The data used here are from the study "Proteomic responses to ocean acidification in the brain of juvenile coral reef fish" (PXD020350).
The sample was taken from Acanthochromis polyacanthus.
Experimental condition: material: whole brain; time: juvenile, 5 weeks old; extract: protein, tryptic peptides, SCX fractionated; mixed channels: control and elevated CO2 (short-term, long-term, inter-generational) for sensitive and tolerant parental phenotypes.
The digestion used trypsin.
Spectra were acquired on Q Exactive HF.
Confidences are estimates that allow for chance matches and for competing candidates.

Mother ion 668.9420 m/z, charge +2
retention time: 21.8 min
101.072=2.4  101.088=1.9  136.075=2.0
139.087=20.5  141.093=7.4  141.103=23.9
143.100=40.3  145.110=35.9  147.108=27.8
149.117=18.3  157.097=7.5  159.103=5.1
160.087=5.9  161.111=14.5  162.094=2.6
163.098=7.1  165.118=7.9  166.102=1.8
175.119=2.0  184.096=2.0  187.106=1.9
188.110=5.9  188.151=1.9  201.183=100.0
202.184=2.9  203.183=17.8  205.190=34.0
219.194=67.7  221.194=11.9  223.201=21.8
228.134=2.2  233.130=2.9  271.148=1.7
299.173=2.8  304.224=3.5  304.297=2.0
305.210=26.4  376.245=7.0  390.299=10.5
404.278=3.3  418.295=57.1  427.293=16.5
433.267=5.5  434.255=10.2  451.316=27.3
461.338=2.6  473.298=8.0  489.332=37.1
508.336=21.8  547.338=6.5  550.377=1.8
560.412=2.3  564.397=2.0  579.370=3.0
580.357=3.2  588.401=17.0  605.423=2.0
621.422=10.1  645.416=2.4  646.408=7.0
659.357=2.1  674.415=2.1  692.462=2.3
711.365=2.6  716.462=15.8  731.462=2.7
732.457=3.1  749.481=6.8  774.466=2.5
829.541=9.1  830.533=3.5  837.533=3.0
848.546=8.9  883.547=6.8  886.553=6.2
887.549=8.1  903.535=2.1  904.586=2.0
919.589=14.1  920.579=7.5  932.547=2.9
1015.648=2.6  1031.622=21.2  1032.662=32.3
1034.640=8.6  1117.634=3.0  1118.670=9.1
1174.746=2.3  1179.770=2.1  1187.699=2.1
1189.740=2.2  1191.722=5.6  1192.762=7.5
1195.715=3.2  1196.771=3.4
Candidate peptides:
  (itraq8)-LAVQIGK(itraq8) (confident)
Monoisotopic mass: 1335.8699 Da; Mass error: -0.4 ppm; Explained intensity: 27%; Bond coverage: 6 of 6; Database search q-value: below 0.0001
Fragment matches: 451.316 y1, 508.336 y2, 621.422 y3, 749.481 y4, 848.546 y5, 919.589 y6, 418.295 b1, 489.332 b2, 588.401 b3, 716.462 b4, 829.541 b5, 886.553 b6, 732.457 y4-NH3, 390.299 a1, 461.338 a2, 560.412 a3, 299.173 internal AVQ, 101.072 imm(Q), 305.210 tag ion